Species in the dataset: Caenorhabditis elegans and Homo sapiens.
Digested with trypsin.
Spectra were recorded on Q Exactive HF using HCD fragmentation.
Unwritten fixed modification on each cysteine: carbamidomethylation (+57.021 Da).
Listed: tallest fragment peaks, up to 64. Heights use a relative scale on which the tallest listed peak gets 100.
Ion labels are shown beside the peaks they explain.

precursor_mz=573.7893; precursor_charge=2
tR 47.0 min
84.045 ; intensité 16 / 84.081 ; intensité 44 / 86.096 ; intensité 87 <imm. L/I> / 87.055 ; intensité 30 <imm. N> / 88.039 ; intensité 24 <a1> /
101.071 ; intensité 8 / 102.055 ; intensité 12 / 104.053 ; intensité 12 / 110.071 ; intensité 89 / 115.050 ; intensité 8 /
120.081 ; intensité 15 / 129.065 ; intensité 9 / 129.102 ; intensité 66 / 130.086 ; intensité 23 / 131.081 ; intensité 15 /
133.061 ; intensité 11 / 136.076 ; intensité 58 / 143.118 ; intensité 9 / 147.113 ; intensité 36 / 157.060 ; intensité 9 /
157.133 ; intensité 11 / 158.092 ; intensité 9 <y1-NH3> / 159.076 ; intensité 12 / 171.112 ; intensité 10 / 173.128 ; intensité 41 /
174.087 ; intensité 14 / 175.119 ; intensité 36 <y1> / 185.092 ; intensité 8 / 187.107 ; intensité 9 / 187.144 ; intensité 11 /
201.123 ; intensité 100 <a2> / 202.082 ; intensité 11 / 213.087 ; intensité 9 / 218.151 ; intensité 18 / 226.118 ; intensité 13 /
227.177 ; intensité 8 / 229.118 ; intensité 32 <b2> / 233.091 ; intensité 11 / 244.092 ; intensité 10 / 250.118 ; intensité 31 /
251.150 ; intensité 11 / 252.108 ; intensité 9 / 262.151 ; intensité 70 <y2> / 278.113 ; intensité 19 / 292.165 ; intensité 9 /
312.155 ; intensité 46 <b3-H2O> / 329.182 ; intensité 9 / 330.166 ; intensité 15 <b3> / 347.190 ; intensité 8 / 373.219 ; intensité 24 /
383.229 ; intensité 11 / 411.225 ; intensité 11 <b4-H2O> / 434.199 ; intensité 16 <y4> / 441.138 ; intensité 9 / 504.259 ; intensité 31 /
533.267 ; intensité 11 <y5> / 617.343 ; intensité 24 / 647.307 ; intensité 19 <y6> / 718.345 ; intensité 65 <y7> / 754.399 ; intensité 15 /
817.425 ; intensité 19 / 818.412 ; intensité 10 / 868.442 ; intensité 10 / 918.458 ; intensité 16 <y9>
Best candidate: DLTVANVGDSR
Reliability: 99%
Mods: none; Theoretical neutral mass: 1145.5677 Da; Precursor mass error: -3.2 ppm; Intensity explained: 40%; Bond coverage: 8 of 10; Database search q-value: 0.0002; Protein match: Protein phosphatase 1L (PPM1L, Q5SGD2); Protein positions: 204-214; Species: Homo sapiens; Precursor neutral mass: 1145.564 Da